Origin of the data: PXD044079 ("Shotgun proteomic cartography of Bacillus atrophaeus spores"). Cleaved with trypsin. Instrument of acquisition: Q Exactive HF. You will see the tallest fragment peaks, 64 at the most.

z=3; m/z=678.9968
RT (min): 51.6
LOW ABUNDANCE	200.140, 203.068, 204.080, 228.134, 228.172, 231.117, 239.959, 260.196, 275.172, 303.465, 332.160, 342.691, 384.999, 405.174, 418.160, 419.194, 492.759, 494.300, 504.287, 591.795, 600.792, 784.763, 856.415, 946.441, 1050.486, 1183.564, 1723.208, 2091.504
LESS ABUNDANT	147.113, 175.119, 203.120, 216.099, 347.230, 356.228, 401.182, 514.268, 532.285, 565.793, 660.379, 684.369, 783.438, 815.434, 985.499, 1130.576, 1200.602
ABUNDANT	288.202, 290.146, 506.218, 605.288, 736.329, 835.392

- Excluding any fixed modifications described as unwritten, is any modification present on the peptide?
  No, nothing to report.

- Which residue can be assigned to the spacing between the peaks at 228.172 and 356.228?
  The match is glutamine (Q): gap 128.056, residue mass 128.059.

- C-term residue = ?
  Arginine [R].

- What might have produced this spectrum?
  VKQVNDVSDSQVMVTDDR (confidence 0.99)

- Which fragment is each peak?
  175.119: y1, 290.146: y2, 405.174: y3, 506.218: y4, 605.288: y5, 736.329: y6, 835.392: y7, 1050.486: y9, 228.172: b2, 356.228: b3, 684.369: b6, 342.691: b6²⁺, 783.438: b7, 985.499: b9, 1200.602: b11, 600.792: b11²⁺, 946.441: y8-NH3, 1183.564: b11-NH3, 591.795: b11-H2O²⁺, 200.140: int(QV-CO), 203.068: int(SD), 203.120: int(VM-CO), 216.099: int(SQ), 228.134: int(QV), 231.117: int(VM), 418.160: int(SDSQ)

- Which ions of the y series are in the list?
  y1, y2, y3, y4, y5, y6, y7 and y9.

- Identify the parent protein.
  Spore cortex protein (BATR1942_11680, A0ABM5LZT9), residues 135 to 152.